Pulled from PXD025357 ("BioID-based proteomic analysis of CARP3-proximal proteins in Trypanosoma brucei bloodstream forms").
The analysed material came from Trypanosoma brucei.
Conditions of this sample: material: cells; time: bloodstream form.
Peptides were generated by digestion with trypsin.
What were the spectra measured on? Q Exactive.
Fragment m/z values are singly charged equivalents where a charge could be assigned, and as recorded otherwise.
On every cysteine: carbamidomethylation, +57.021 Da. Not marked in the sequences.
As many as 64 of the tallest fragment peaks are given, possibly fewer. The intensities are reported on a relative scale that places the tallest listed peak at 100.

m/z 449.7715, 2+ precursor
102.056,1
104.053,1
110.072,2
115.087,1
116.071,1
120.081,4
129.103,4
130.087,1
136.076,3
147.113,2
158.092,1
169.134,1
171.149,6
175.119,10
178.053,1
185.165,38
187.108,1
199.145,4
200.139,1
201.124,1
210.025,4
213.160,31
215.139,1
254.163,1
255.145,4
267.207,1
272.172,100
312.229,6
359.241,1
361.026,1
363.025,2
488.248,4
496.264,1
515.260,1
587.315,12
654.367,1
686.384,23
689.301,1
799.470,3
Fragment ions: 175.119: y1, 272.172: y2, 488.248: y4, 587.315: y5, 686.384: y6, 799.470: y7, 213.160: b2, 312.229: b3, 158.092: y1-NH3, 254.163: y2-H2O, 255.145: y2-NH3, 185.165: a2, 171.149: internal-VV-CO, 199.145: internal-VV, 201.124: internal-VT
Candidate: VLVVTDPR (0.99)
Modifications: none
Calculated monoisotopic mass: 897.5284 Da
Error: +0.1 ppm
Share of listed intensity explained: 85%
Backbone bonds with an ion: 6 of 7
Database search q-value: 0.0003
Precursor neutral mass: 897.528 Da